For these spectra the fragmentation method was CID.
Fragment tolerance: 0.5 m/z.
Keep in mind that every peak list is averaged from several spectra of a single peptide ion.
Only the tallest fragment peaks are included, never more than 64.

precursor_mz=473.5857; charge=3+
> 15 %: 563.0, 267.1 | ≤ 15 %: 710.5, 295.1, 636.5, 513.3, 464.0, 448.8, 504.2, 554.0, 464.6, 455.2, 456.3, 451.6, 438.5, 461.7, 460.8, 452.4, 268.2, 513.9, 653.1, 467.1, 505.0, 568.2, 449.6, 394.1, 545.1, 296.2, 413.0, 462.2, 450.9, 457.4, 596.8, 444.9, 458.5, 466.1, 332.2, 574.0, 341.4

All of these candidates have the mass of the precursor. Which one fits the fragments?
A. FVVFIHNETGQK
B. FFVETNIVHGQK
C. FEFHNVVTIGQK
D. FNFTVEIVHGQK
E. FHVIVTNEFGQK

Option B.

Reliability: 99%
Fragment annotation:
563.0  y10^2
267.1  a2
295.1  b2
636.5  y11^2
513.3  y9^2
448.8  y8^2